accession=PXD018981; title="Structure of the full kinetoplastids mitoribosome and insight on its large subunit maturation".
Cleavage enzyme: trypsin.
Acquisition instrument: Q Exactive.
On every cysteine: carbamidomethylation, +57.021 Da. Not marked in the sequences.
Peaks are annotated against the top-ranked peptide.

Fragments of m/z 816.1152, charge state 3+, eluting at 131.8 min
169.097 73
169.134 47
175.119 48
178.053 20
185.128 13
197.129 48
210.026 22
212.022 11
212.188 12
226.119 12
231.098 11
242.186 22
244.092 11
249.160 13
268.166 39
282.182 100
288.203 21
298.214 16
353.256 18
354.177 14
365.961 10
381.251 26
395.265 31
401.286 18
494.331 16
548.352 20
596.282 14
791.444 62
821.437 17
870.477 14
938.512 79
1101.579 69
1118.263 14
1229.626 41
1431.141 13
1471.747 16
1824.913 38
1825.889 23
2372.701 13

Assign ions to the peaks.
175.119 -> y1 +R, 288.203 -> y2 +I, 401.286 -> y3 +L, 548.352 -> y4 +F, 791.444 -> y6 +NE, 938.512 -> y7 +F, 1101.579 -> y8 +Y, 1229.626 -> y9 +Q, 1471.747 -> y12 +GGQ, 1824.913 -> y15 +PQQ, 197.129 -> b2 +VP, 268.166 -> b3 +A, 381.251 -> b4 +L, 494.331 -> b5 +L, 169.134 -> a2, 353.256 -> a4, 169.097 -> internal-PA, 185.128 -> internal-AL, 226.119 -> internal-PQ, 242.186 -> internal-LK, 244.092 -> internal-NE, 282.182 -> internal-PAL, 298.214 -> internal-ALL, 354.177 -> internal-PQQ, 395.265 -> internal-PALL, 596.282 -> internal-PQQGGQ

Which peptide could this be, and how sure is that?
VPALLKPQQGGQQYFNEFLIR [99%]